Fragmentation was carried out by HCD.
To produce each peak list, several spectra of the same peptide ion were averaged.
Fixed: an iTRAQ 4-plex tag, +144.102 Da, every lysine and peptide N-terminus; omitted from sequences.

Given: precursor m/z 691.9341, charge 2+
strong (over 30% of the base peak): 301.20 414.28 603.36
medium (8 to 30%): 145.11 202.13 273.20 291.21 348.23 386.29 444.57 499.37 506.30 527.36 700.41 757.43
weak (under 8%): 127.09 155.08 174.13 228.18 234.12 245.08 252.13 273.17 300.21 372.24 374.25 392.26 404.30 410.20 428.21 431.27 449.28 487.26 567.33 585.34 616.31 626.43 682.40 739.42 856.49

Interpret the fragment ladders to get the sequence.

A neutral mass of 1381.854 Da follows from the precursor at m/z 691.9341 with charge 2+.

From the C-terminus, the y series, with water plus one proton (19.018) as its origin:
y1 291.21: +272.19 = K(+144.10)
y2 348.23: +57.02 = G
y3 449.28: +101.05 = T
y4 506.30: +57.02 = G
y5 603.36: +97.06 = P
y6 700.41: +97.05 = P
y7 757.43: +57.02 = G
y8 856.49: +99.06 = V
Between the last y ion and the whole peptide (MH+): 526.37 = a gap (residues unknown)

The b ions, taken from the N-terminus, build up from a proton (1.007):
b1 202.13: +201.12 = G with the terminal +144.10
b2 301.20: +99.07 = V
b3 414.28: +113.08 = L/I
b4 527.36: +113.08 = L/I
b5 626.43: +99.07 = V

The matched peptide is GVLLVGPPGTGK, calculated mass 1381.854 Da. Note that the steps do not separate L from I.

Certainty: confident
Ion assignments:
127.09  int GP-28
145.11  cleaved tag
155.08  int GP
174.13  a1
202.13  b1
252.13  int GPP
273.20  a2
291.21  y1
301.20  b2
348.23  y2
386.29  a3
410.20  int PPGTG
414.28  b3
431.27  y3-18
449.28  y3
499.37  a4
506.30  y4
527.36  b4
585.34  y5-18
603.36  y5
626.43  b5
682.40  y6-18
700.41  y6
739.42  y7-18
757.43  y7
856.49  y8